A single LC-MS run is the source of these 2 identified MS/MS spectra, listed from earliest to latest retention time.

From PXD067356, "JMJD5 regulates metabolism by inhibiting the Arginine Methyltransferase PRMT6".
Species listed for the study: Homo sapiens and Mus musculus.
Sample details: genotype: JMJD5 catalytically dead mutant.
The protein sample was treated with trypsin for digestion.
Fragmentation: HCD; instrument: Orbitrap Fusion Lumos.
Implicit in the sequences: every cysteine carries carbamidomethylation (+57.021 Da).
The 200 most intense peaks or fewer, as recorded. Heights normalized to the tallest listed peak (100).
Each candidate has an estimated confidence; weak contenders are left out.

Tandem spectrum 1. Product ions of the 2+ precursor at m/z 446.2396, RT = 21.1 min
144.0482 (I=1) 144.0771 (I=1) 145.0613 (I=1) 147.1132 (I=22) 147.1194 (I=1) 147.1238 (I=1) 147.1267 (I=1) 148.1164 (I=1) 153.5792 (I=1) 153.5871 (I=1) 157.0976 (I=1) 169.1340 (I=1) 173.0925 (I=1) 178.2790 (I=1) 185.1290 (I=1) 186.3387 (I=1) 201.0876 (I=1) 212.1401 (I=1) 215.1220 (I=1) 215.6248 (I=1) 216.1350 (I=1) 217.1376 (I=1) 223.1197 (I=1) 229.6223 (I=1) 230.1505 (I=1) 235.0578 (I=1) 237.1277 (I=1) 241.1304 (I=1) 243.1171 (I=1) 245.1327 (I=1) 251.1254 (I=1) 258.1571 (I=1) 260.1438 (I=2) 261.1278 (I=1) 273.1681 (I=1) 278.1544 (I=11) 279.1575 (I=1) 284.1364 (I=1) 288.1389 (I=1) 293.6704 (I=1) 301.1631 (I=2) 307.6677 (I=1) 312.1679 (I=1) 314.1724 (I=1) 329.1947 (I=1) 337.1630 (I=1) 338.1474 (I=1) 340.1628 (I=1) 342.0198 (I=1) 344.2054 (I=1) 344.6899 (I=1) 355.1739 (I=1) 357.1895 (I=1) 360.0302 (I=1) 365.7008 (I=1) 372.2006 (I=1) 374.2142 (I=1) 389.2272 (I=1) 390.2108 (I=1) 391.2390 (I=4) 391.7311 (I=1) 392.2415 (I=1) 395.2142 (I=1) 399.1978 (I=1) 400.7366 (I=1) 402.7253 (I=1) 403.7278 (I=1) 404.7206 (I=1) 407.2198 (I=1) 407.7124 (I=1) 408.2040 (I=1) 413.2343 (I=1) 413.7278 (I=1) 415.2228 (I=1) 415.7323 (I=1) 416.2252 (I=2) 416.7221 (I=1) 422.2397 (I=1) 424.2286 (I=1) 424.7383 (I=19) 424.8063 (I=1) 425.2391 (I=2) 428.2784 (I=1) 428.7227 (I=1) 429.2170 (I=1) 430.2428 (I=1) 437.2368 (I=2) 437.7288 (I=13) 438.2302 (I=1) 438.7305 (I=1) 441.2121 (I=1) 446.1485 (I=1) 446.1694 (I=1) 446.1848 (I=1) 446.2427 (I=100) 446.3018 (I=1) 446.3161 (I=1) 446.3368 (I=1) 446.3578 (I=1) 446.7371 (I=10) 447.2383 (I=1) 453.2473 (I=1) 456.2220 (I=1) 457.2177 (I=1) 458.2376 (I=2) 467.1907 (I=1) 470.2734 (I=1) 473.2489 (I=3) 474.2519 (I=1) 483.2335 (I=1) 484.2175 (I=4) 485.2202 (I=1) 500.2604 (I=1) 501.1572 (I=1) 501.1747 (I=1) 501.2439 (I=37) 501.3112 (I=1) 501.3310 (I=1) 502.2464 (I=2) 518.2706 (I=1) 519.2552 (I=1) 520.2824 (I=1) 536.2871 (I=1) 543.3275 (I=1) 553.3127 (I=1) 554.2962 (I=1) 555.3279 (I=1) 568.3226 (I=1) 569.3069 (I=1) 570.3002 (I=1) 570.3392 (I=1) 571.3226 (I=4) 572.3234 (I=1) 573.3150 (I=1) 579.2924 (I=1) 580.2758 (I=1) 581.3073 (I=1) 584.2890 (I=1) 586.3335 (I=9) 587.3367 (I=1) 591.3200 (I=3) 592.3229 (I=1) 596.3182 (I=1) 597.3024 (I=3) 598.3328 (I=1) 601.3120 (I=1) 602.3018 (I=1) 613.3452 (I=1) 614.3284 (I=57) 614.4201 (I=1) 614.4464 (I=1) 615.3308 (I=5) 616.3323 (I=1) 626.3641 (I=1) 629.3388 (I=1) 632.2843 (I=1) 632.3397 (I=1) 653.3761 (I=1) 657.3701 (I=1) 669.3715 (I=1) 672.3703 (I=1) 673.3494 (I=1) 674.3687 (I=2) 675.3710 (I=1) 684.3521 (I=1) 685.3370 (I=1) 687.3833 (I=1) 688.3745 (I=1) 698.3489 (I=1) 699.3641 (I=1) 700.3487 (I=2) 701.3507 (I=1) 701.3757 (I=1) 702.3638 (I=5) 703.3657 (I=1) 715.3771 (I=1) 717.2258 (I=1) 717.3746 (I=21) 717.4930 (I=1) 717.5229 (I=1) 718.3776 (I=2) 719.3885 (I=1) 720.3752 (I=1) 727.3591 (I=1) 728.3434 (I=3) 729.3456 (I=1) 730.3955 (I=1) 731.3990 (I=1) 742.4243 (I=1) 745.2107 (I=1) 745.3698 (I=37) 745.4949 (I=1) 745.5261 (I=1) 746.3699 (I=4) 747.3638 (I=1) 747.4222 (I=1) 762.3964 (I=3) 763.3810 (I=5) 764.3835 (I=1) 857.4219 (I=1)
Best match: (carb)-TRAELMK
ID confidence: 90%
Precursor error: +0.3 ppm | Bonds covered: 6 of 6 | Observed mass: 890.465 Da | Residues the ladder does not order: none
Marked peaks:
446.2427,precursor(2+)
614.3284,b5
745.3698,b6
501.2439,b4
147.1132,y1
717.3746,a6
437.7288,precursor-NH3(2+)
278.1544,y2
586.3335,a5
615.3308,b5 isotope
746.3699,b6 isotope
484.2175,b4-NH3
391.2390,y3
597.3024,b5-NH3
728.3434,b6-NH3
473.2489,a4
591.3200,y5
301.1631,b2
502.2464,b4 isotope
718.3776,a6 isotope
260.1438,y2-H2O
437.2368,precursor-H2O(2+)
438.2302,precursor-NH3(2+) isotope
730.3955,y6-NH3
355.1739,b3-NH3
372.2006,b3
251.1254,b4(2+)
587.3367,a5 isotope
217.1376,internal LM-CO
520.2824,y4
596.3182,b5-H2O
365.7008,y6-NH3(2+)
261.1278,y2-NH3
284.1364,b2-NH3
727.3591,b6-H2O
314.1724,internal AEL
344.2054,a3
374.2142,y6(2+)
145.0613,b1
279.1575,y2 isotope
729.3456,b6-NH3 isotope
747.4222,y6
201.0876,internal AE
592.3229,y5 isotope
307.6677,b5(2+)
357.1895,internal RAE
273.1681,a2
245.1327,internal LM
485.2202,b4-NH3 isotope
474.2519,a4 isotope
483.2335,b4-H2O
392.2415,y3 isotope
731.3990,y6-NH3 isotope
438.7305,precursor-NH3(2+) 2nd isotope
173.0925,internal AE-CO
616.3323,b5 2nd isotope
470.2734,internal RAEL

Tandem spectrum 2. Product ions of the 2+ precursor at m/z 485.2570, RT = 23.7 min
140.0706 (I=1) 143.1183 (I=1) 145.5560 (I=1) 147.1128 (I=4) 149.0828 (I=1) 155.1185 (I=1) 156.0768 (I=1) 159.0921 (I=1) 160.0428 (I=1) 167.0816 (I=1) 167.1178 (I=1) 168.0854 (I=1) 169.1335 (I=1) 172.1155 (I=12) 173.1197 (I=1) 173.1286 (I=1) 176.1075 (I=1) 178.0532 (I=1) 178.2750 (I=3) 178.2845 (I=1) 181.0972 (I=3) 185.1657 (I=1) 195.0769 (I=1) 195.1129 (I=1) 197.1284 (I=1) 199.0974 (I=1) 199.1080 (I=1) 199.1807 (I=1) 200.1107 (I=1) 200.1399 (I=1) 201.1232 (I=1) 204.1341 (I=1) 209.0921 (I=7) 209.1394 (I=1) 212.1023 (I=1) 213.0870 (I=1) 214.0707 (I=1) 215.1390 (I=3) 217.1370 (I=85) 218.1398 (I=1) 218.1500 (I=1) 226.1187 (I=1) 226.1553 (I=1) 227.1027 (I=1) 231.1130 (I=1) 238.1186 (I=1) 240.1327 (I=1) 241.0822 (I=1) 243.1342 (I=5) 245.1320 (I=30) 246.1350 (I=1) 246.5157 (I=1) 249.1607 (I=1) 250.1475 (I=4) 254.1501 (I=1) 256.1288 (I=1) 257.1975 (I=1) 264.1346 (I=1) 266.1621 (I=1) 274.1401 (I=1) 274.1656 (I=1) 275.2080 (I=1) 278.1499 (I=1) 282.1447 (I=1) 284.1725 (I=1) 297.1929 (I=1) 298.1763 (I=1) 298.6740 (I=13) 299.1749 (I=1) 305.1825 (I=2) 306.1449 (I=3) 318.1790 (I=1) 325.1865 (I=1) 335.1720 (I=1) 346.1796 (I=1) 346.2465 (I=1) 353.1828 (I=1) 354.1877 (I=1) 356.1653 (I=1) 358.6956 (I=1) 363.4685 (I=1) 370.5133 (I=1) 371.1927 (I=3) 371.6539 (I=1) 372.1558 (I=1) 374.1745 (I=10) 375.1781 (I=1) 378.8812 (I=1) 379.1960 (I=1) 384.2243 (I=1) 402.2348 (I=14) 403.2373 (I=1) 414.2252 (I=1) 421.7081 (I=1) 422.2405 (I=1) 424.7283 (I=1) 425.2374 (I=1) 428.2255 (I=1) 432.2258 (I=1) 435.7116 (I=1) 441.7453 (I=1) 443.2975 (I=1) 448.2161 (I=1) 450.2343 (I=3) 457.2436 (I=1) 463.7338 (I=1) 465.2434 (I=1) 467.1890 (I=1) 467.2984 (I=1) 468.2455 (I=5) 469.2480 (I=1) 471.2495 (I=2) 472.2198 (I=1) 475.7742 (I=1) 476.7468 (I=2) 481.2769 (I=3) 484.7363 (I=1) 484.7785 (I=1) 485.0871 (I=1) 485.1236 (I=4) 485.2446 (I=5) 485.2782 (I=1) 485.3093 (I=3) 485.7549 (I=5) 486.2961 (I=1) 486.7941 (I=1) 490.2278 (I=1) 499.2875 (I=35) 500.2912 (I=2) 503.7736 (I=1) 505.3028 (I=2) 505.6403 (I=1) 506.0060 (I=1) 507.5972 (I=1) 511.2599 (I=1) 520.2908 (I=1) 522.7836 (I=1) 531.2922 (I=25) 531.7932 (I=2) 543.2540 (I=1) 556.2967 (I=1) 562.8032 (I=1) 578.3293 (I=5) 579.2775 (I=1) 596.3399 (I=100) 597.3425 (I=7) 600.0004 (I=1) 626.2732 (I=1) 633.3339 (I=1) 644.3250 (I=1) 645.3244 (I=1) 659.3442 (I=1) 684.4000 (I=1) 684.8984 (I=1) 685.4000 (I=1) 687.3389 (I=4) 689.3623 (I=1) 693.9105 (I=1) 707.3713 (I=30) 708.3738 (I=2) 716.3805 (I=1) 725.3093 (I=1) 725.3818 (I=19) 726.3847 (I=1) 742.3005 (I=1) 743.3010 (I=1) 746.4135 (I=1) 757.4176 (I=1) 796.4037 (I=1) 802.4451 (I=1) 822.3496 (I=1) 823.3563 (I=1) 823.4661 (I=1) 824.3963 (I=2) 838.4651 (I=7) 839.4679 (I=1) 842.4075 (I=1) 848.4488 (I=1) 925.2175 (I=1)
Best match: MLEPPPSAK
ID confidence: 99%
Precursor error: -0.7 ppm | Bonds covered: 8 of 8 | From protein: Kinesin-like protein KIF20A (KIF20A, O95235) | Protein's organism: Homo sapiens | Observed mass: 968.499 Da | Residues the ladder does not order: none
Marked peaks:
596.3399,y6
217.1370,a2
499.2875,y5
245.1320,b2
707.3713,y7-H2O
725.3818,y7
402.2348,y4
298.6740,y6(2+)
374.1745,b3
838.4651,y8
209.0921,internal EP-H2O
597.3425,y6 isotope
243.1342,internal LE
578.3293,y6-H2O
147.1128,y1
250.1475,y5(2+)
481.2769,y5-H2O
215.1390,internal LE-CO
450.2343,internal PPPSA
708.3738,y7-H2O isotope
500.2912,y5 isotope
305.1825,y3
476.7468,precursor-NH3(2+)
218.1500,y2
353.1828,internal PPSA
218.1398,a2 isotope
195.1129,internal PP
726.3847,y7 isotope
199.1080,internal EP-CO
282.1447,internal PPS
346.1796,a3
403.2373,y4 isotope
356.1653,b3-H2O
384.2243,y4-H2O
375.1781,b3 isotope
379.1960,internal PPPS
246.1350,b2 isotope
227.1027,internal EP
238.1186,internal PSA-H2O
839.4679,y8 isotope
200.1399,y2-H2O
299.1749,y6(2+) isotope
167.1178,internal PP-CO
354.1877,internal PPSA isotope
256.1288,internal PSA
201.1232,y2-NH3
264.1346,internal PPS-H2O